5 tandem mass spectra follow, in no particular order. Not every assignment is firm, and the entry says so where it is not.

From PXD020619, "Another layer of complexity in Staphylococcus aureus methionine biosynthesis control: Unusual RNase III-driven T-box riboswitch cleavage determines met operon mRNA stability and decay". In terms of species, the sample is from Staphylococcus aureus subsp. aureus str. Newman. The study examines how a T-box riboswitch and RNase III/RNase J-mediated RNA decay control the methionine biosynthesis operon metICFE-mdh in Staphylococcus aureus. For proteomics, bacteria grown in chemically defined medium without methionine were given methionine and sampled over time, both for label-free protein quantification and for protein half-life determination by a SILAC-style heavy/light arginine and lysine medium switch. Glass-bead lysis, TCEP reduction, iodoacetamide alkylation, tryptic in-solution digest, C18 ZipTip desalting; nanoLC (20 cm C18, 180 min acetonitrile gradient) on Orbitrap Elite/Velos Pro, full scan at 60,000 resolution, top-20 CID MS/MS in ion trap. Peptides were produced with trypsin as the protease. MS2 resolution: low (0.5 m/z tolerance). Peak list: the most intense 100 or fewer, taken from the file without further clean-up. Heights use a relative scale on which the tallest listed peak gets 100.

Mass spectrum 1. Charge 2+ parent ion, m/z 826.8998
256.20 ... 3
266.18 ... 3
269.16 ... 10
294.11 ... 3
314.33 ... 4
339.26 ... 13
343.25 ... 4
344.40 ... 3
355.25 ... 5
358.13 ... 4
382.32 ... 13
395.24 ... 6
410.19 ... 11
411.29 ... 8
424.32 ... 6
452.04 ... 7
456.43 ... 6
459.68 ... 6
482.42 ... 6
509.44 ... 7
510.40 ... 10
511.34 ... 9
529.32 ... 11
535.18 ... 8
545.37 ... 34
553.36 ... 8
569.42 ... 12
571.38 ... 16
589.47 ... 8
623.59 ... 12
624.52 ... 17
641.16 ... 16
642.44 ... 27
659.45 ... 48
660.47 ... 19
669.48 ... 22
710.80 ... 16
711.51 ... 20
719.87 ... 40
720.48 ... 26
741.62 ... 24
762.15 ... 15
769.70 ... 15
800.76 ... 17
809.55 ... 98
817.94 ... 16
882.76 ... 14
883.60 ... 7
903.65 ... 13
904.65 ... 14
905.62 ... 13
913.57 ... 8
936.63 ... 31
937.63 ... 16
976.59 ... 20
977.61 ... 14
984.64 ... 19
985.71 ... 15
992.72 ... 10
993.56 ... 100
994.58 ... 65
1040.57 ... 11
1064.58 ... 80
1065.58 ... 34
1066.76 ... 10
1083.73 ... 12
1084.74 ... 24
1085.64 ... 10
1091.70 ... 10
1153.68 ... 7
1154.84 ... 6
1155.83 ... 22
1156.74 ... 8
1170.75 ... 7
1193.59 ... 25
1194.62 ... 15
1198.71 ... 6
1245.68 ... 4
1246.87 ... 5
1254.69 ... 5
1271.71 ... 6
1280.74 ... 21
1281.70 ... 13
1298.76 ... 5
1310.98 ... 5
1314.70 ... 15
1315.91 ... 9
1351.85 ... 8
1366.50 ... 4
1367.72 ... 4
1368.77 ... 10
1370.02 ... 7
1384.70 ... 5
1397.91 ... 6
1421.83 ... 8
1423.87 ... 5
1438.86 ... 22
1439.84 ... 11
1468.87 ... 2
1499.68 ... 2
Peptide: TISASEAGNYNYIHI (near certain, 99%)
Bond coverage: 11 of 14
Explained peaks:
ion	m/z
y2	269.16
b4-H2O	355.25
y3	382.32
y4	545.37
b6-H2O	571.38
b6	589.47
y11++	641.16
b7-H2O or y5-NH3	642.44
y5	659.45
y13++	719.87
precursor-H2O++	817.94
y7	936.63
y7 isotope	937.63
b10-H2O or y8-NH3	976.59
y8	993.56
y9	1064.58
y9 isotope	1065.58
y10	1193.59
y10 isotope	1194.62
b12-NH3	1254.69
b12	1271.71
y11	1280.74
y11 isotope	1281.70
y12	1351.85
b13	1384.70
y13	1438.86
y13 isotope	1439.84

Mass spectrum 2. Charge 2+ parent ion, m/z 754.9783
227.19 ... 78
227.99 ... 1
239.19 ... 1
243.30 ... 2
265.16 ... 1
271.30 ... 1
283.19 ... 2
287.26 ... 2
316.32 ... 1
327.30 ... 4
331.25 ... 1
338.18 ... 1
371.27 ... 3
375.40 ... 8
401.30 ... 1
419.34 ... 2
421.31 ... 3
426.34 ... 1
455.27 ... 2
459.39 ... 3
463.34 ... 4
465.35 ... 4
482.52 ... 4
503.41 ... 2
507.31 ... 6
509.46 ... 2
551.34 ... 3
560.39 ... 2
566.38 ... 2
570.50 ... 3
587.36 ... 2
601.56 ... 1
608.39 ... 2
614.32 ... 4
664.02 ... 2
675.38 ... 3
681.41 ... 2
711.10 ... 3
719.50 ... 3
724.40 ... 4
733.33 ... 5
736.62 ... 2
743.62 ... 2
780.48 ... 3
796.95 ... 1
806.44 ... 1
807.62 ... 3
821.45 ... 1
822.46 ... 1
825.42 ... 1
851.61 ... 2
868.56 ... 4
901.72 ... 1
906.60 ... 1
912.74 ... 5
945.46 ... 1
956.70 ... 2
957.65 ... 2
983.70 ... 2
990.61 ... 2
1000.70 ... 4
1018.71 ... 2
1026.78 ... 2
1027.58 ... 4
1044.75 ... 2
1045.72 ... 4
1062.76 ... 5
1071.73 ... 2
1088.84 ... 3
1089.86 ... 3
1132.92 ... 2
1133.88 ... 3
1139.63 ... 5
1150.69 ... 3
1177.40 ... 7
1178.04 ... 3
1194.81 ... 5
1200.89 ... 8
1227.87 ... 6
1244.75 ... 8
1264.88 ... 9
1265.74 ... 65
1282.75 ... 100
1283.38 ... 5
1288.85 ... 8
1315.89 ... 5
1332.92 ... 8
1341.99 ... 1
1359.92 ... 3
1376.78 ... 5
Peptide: IIVETNKPVRLVK (toss-up, 60%); LLVETNKPVRLVK (long shot, 5%)
Explained peaks, assuming the first:
ion	m/z
b2	227.19
b4	455.27
y5	614.32
b7-H2O	780.48
b10	1150.69
y11-H2O	1264.88
y11-NH3	1265.74
y11	1282.75

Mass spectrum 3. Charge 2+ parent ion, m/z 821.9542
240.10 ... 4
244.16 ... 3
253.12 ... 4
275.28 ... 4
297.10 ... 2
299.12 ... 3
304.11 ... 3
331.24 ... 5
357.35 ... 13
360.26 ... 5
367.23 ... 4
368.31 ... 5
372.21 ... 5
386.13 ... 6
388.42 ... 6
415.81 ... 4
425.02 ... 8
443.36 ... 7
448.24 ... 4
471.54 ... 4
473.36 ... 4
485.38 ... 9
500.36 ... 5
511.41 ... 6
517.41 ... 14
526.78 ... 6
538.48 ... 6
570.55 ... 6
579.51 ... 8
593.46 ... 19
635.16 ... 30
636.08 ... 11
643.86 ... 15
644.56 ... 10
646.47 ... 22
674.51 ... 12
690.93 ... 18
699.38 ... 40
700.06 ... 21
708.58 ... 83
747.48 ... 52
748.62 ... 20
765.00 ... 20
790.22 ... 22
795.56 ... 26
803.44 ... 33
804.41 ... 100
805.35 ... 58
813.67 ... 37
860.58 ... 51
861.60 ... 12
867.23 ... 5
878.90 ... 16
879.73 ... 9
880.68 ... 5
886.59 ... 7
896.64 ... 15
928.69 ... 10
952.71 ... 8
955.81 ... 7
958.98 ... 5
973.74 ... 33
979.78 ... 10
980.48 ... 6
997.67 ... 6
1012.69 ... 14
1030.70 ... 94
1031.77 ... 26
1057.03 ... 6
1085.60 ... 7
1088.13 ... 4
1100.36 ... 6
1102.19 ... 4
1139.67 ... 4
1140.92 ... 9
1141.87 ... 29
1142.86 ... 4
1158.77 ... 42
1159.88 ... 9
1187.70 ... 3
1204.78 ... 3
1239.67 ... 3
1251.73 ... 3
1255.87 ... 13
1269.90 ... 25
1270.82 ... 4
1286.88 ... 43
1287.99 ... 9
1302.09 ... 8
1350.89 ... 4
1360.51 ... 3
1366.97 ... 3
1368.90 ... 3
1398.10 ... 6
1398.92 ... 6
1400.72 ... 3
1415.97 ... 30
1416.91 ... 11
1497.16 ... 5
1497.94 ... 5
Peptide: NIEQQGLLTEELKK (near certain, 99%)
Bond coverage: 12 of 13
Explained peaks:
ion	m/z
y2	275.28
b3	357.35
y3	388.42
b4	485.38
y4-NH3	500.36
y4	517.41
y11++	643.86
y5	646.47
y12++	708.58
y6	747.48
y6 isotope	748.62
y13++	765.00
y7	860.58
y7 isotope	861.60
b8	896.64
y8	973.74
b9	997.67
y9-H2O	1012.69
y9	1030.70
y9 isotope	1031.77
y10	1158.77
y10 isotope	1159.88
y11	1286.88
y11 isotope	1287.99
b12-H2O	1350.89
b12	1368.90
y12-NH3	1398.92
y12	1415.97
y12 isotope	1416.91

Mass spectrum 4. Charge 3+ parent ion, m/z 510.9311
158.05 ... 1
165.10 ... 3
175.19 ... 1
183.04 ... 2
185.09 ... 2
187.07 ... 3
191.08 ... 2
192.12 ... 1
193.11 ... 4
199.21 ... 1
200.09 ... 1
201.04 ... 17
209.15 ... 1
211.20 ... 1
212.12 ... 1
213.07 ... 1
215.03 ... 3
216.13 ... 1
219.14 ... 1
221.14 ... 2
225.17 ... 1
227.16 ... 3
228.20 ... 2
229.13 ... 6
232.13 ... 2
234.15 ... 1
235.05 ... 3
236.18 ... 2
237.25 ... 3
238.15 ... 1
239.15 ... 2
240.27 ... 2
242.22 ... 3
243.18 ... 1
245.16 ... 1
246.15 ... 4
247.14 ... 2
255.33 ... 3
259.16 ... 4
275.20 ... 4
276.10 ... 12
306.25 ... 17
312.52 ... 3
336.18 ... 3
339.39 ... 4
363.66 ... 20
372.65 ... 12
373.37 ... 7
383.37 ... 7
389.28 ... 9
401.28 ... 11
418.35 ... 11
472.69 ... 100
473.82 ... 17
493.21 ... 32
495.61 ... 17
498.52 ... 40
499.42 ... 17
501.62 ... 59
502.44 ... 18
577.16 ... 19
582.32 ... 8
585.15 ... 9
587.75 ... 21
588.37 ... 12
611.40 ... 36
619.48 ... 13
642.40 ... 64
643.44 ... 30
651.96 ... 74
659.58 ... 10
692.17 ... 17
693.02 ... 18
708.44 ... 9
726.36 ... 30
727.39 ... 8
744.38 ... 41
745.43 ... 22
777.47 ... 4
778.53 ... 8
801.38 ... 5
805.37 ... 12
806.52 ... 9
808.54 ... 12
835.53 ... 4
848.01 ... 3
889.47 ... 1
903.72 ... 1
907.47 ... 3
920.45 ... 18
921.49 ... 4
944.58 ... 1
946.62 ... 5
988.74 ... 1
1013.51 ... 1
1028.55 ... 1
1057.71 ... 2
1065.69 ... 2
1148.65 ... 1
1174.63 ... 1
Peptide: DLKVEGYDLDHVK (near certain, 99%)
Bond coverage: 11 of 12
Explained peaks:
ion	m/z
b2	229.13
y2	246.15
y5++	306.25
y6++	363.66
y3	383.37
y12+++	472.69
y4	498.52
y4 isotope	499.42
y10++	587.75
y5	611.40
b6	642.40
y11++	651.96
b12++	693.02
y12++ or y6-H2O	708.44
y6	726.36
y6 isotope	727.39
b7	805.37
y7	889.47
b8	920.45
b8 isotope	921.49
y8	946.62
y10	1174.63

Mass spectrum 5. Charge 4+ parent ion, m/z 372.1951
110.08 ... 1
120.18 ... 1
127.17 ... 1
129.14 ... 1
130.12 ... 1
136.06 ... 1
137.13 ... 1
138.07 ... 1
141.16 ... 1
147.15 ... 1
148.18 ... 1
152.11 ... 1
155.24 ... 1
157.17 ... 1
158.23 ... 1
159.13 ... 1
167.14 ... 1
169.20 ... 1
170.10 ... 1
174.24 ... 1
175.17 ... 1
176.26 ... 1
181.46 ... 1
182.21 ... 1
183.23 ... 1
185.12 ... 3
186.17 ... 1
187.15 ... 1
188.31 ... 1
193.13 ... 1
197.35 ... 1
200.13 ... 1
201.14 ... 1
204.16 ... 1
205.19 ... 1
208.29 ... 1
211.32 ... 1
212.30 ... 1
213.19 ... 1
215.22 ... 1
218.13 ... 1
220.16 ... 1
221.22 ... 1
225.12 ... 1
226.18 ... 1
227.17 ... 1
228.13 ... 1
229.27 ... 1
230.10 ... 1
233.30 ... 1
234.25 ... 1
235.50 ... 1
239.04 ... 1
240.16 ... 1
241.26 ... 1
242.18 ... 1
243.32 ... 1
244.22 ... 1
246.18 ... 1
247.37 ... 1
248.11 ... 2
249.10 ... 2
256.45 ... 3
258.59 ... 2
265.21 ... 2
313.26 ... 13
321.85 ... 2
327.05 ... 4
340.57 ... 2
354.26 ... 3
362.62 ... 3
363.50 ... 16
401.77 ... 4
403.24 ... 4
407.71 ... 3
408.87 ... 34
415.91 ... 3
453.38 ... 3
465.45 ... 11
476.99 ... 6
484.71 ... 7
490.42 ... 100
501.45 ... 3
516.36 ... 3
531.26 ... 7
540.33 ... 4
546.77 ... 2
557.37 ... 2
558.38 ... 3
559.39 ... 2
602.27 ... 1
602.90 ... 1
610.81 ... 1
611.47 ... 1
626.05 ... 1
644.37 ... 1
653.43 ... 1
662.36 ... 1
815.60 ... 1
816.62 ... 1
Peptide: QHQYIYHIGQAK (near certain, 99%)
Bond coverage: 5 of 11
Explained peaks:
ion	m/z
y4	403.24
y7++	408.87
y8++	465.45
y5	516.36
y9++	546.77